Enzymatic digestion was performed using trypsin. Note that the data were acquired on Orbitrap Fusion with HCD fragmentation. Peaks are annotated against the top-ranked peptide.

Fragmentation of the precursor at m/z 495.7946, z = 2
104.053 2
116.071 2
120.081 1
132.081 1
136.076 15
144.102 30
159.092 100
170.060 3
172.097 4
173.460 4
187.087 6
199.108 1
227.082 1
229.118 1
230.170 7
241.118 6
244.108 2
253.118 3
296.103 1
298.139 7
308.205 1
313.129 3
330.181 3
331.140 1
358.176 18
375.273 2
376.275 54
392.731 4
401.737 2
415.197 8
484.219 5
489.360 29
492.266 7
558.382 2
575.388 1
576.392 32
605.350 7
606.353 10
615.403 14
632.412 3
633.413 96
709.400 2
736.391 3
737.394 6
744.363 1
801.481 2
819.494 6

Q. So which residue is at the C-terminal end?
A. That is lysine (K).

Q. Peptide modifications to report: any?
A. Yes (oxidation on M3 and a TMT 6/10/11-plex tag on K7).

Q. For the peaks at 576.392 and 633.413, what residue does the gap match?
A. Peak-to-peak difference 57.021; matches glycine (G), residue mass 57.021.

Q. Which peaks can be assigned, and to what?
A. y1 376.275, y2 489.360, y3 576.392, y4 633.413, b3 358.176, b4 415.197, y3-H2O 558.382, y4-H2O 615.403, y4-H2O++ 308.205, b5-H2O 484.219, a3 330.181, immonium M 104.053, tag ion 230.170

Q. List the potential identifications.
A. LPM[Oxidation]GSIK[TMT6plex] (confidence 0.90)

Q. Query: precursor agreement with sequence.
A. Theory gives m/z 495.7964; the error is then -3.6 ppm.

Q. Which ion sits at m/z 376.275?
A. m/z 376.275, ion y1, the last residue (K), charge 1+.